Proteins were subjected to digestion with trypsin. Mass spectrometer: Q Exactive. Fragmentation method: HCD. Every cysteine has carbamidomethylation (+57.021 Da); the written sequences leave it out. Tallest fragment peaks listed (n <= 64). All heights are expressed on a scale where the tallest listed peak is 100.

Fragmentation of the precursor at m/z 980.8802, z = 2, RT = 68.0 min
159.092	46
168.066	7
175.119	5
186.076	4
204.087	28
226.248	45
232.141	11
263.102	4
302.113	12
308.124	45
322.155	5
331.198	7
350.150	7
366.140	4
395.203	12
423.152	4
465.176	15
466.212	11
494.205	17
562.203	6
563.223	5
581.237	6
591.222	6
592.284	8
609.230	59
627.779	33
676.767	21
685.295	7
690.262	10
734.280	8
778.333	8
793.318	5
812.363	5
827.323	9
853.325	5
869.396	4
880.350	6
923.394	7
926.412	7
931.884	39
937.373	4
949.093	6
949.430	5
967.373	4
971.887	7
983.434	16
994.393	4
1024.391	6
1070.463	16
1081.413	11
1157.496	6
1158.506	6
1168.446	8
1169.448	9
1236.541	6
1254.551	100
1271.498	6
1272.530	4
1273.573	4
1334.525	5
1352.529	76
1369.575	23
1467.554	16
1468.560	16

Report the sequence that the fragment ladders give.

With a charge of 2+, the precursor at m/z 980.8802 amounts to 1959.746 Da as a neutral molecule.

y ions: C-terminus first, starting mass water plus a proton (19.018):
y1 175.119: +156.101 = R
y2 232.141: +57.022 = G
y3 395.203: +163.062 = Y
y4 562.203: +167.000 = S(+79.97)
y? 690.262: +128.059 = a gap that may be Q, or A + G (this step gives no order)
y? 853.325: +163.063 = Y
y? 967.373: +114.048 = a mass that would fit N, or G + G
y? 1024.391: +57.018 = G
y? 1081.413: +57.022 = G
y? 1168.446: +87.033 = S
y? 1352.529: +184.083 = a gap that may be P + S (this step gives no order)
y? 1467.554: +115.025 = D
What remains between the final y ion and the whole peptide (MH+)? 493.20 = an unassigned stretch

Here is the b series, read from the N-terminus and starting from a proton (1.007):
b? 308.124: +307.117 = a gap that may be C(+57.02) + F (this step gives no order)
b? 494.205: +186.081 = W
b? 609.230: +115.025 = D
b? 793.318: +184.088 = a gap that may be P + S (this step gives no order)
b? 880.350: +87.032 = S
b? 937.373: +57.023 = G
b? 994.393: +57.020 = G
b? 1271.498: +277.105 = a gap that may be N + Y (this step gives no order)

The steps fix (307.117 Da)WD(184.088 Da)SGG(114.048 Da)Y(128.059 Da)S(ph)YGR, where a mass stands for residues that they leave open.

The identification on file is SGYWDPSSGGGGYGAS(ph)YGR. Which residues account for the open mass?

307.117: SGY, 307.117 by calculation
184.088: PS, 184.085 by calculation
114.048: GG, 114.043 by calculation
128.059: GA, 128.059 by calculation
Calculated mass 1959.742 Da; observed 1959.746 Da.

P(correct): 99%
Peak labels:
159.092: imm(W)
175.119: y1
232.141: y2
302.113: internal WD
308.124: b3
322.155: internal YW-CO
350.150: internal YW
395.203: y3
465.176: internal YWD
466.212: a4
494.205: b4
562.203: y4
581.237: a5
591.222: b5-H2O
592.284: y6-H3PO4
609.230: b5
627.779: y14-H3PO4 2+
676.767: y14 2+
685.295: y15-H3PO4 2+
690.262: y6
734.280: y15 2+
778.333: y16-H3PO4 2+
793.318: b7
812.363: y8-H3PO4
827.323: y16 2+
853.325: y7
869.396: y9-H3PO4
880.350: b8
926.412: y10-H3PO4
931.884: prec-H3PO4 2+
937.373: b9
967.373: y9
983.434: y11-H3PO4
994.393: b10
1024.391: y10
1070.463: y12-H3PO4
1081.413: y11
1157.496: y13-H3PO4
1158.506: y13-H3PO4 isotope
1168.446: y12
1169.448: y12 isotope
1254.551: y14-H3PO4
1271.498: b13
1334.525: y14-H2O
1352.529: y14
1369.575: y15-H3PO4
1467.554: y15
1468.560: y15 isotope